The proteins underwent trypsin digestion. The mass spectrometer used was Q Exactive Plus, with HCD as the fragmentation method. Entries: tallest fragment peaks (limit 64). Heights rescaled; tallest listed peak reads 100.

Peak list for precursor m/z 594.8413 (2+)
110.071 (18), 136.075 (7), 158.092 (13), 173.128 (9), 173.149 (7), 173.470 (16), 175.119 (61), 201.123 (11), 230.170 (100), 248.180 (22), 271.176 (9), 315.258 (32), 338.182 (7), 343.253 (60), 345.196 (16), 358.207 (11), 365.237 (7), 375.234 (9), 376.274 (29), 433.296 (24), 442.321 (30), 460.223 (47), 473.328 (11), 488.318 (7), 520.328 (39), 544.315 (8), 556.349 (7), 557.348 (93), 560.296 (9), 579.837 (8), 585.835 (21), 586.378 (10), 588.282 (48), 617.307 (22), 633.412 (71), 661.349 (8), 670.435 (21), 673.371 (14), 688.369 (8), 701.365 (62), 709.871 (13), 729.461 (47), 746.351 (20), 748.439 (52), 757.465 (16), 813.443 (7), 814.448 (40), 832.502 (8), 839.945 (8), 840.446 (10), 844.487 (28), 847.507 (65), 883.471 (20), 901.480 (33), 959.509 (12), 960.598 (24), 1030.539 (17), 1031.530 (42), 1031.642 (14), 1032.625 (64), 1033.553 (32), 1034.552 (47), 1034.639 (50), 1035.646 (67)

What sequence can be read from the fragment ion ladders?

The precursor m/z of 594.8413 at charge 2+ translates to a neutral mass of 1187.668 Da.

y ladder as read from the C-terminus, with water plus a proton (19.018) as the base:
y1 175.119: +156.101 = R
y3 375.234: +200.115 = a gap (could be L/I + S, or T + V, in either order)
y4 488.318: +113.084 = L/I
y6 729.461: +241.143 = a gap (could be L/I + Q, in either order)
y7 844.487: +115.026 = D
Gap between the last y ion and the whole peptide (MH+): 344.19 = D with the terminal +229.16

Reading the b ions from the N-terminus, with a proton (1.007) as the start:
b1 345.196: +344.189 = D with the terminal +229.16
b2 460.223: +115.027 = D
b3 588.282: +128.059 = Q
b4 701.365: +113.083 = L/I
b5 814.448: +113.083 = L/I
b6 901.480: +87.032 = S
Step from the last b ion to MH+ less water: 269.18 = a gap (could be L/I + R, in either order)

Between the cleavages of b 901.480 and y 175.119, by the precursor mass: 113.08 = L/I

The matching peptide is (tmt)-DDQILSLR; 1187.671 Da is its calculated mass. These steps cannot tell L from I.

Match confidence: secure, 99%
Annotated peaks:
175.119  y1
375.234  y3
488.318  y4
729.461  y6
365.237  y6^2
844.487  y7
345.196  b1
460.223  b2
588.282  b3
701.365  b4
814.448  b5
901.480  b6
158.092  y1-17
271.176  y2-17
358.207  y3-17
883.471  b6-18
673.371  a4
585.835  prec-18^2
230.170  whole tag
Looks chimeric with: (tmt)-LVDISGK(tmt)/2 at m/z 595.38, with y1 376.274, y2 433.296, b2 442.321, y3 520.328, b3 557.348, y4 633.412, b4 670.435, y5 748.439, b5 757.465, y6 847.507